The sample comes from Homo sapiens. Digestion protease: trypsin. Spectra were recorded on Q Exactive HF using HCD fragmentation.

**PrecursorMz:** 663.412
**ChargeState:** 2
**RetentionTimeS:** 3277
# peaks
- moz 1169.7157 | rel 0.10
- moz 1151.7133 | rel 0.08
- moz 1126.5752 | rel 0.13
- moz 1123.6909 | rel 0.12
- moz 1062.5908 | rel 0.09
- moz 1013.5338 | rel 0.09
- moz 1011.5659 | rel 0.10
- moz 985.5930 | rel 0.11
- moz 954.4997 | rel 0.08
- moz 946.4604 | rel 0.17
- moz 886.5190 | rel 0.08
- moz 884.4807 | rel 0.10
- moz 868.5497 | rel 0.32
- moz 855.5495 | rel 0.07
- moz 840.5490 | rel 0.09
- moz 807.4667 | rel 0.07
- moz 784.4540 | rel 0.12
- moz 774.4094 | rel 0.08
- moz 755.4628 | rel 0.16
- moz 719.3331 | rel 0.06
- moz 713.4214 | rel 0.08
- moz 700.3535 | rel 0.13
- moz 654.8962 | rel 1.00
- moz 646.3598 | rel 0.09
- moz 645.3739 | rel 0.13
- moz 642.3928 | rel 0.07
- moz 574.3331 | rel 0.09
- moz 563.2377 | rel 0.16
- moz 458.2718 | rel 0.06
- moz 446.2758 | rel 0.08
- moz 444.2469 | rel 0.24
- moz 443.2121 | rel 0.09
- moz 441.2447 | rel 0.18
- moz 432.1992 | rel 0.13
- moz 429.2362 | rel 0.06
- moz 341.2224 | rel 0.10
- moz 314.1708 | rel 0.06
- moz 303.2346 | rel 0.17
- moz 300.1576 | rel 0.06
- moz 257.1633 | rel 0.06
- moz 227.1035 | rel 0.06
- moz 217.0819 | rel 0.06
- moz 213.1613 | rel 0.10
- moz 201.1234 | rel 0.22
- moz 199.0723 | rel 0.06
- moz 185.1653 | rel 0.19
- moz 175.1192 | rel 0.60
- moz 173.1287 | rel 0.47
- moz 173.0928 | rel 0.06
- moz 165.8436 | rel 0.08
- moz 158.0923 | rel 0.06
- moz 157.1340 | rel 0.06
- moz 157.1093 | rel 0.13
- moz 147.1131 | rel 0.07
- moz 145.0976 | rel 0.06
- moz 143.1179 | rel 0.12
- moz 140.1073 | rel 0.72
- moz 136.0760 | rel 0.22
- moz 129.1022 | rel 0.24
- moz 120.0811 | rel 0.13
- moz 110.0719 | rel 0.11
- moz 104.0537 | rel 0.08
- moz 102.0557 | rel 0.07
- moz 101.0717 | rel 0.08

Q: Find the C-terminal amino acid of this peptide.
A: R, that is, arginine.

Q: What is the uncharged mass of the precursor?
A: Take the m/z, subtract 1.00728, multiply what remains by 2, and you get 1324.809 Da.

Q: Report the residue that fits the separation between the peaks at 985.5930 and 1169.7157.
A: A residue mass of 184.1212, that of lysine (K) with propionylation, matches the observed gap of 184.1227.

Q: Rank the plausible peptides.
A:
1) RK[Propionyl]VMLALPSVR, probability 90%

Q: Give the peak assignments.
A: 175.12 = y_1+ | 458.27 = y_4+ | 642.39 = y_6+ | 886.52 = y_8+ | 985.59 = y_9+ | 1169.72 = y_10+ | 755.46 = b_6+ | 868.55 = b_7+ | 1151.71 = b_10+ | 157.11 = y_1-H2O+ | 158.09 = y_1-NH3+ | 257.16 = y_2-NH3+ | 441.24 = y_4-NH3+ | 840.55 = a_7+ | 654.90 = parent-NH3++ | 104.05 = immonium M

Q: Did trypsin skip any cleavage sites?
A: It contains 1, located after R1.

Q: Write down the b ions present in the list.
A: b6, b7 and b10.